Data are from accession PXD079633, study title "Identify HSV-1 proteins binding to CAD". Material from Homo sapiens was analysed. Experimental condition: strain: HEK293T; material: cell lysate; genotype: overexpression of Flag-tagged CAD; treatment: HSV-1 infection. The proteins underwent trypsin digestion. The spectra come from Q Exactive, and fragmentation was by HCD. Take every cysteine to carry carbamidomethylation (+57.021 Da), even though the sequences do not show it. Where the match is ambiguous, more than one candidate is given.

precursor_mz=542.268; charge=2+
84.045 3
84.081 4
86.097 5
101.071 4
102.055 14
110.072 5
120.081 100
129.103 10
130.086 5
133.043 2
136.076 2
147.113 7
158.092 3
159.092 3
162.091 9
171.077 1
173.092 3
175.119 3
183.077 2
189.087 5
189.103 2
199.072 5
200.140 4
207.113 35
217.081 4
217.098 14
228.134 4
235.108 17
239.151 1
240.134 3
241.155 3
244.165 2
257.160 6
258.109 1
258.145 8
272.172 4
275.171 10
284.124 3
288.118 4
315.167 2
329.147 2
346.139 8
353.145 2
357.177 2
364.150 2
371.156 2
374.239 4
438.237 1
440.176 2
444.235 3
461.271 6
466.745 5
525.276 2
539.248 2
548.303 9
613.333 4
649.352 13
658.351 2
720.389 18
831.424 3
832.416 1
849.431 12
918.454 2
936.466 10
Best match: FSEATSSVQK
Confidence in the match: almost certain
Close rivals: n/a
Mods: none; Chemical formula: C46H74N12O18; Intensity explained: 82%; Backbone bonds with an ion: 9 of 9; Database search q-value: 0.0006; Termini: one end was not made by the enzyme; Order not shown by the fragments: none
Interpreted peaks: 84.045 = Imm-E-H2O | 84.081 = Imm-K-NH3 | 101.071 = Imm-Q | 102.055 = Imm-E | 120.081 = Imm-F | 129.103 = y1-H2O+ | 130.086 = y1-NH3+ | 147.113 = y1+ | 171.077 = TS-H2O internal | 173.092 = AT internal | 189.087 = TS internal | 199.072 = SE-H2O internal | 200.140 = VQ-CO internal | 207.113 = a2+ | 217.081 = SE internal | 217.098 = b2-H2O+ | 228.134 = VQ internal | 235.108 = b2+ | 257.160 = y2-H2O+ | 258.145 = y2-NH3+ | 275.171 = y2+ | 288.118 = SEA internal | 315.167 = SVQ internal | 346.139 = b3-H2O+ | 364.150 = b3+ | 374.239 = y3+ | 461.271 = y4+ | 548.303 = y5+ | 649.352 = y6+ | 720.389 = y7+ | 831.424 = y8-H2O+ | 849.431 = y8+ | 918.454 = y9-H2O+ | 936.466 = y9+